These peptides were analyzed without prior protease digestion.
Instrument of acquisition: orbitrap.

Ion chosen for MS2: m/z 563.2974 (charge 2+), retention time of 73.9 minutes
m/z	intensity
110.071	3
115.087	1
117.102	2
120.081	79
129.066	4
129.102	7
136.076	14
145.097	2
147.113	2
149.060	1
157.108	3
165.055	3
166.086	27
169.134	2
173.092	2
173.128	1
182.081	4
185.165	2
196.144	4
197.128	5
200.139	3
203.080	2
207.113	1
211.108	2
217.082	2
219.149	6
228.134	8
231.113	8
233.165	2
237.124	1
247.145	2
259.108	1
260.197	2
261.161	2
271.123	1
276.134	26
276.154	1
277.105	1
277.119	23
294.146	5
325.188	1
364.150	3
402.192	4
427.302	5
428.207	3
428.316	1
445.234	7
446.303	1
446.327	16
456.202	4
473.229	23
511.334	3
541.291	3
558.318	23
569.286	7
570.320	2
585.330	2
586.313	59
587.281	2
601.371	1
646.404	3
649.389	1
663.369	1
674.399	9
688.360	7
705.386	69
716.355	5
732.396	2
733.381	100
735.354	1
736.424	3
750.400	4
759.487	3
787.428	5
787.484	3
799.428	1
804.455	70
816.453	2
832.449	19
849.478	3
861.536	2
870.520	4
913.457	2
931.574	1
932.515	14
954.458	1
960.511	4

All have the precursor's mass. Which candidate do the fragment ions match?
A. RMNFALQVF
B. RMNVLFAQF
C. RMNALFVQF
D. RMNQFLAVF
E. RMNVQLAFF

Candidate C.

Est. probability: 99%
Peak annotations: 120.081 [imm. F], 166.086 [y(1)], 200.139 [VQ-CO internal], 219.149 [FV-CO internal], 228.134 [VQ internal], 233.165 [LF-CO internal], 247.145 [FV internal], 261.161 [LF internal], 271.123 [b(2)-NH3], 276.134 [y(2)-H2O], 277.119 [y(2)-NH3], 294.146 [y(2)], 402.192 [b(3)], 445.234 [a(4)], 456.202 [b(4)-NH3], 473.229 [b(4)], 558.318 [a(5)], 569.286 [b(5)-NH3], 586.313 [b(5)], 705.386 [a(6)], 716.355 [b(6)-NH3], 733.381 [b(6)], 804.455 [a(7)], 832.449 [b(7)], 932.515 [a(8)], 960.511 [b(8)]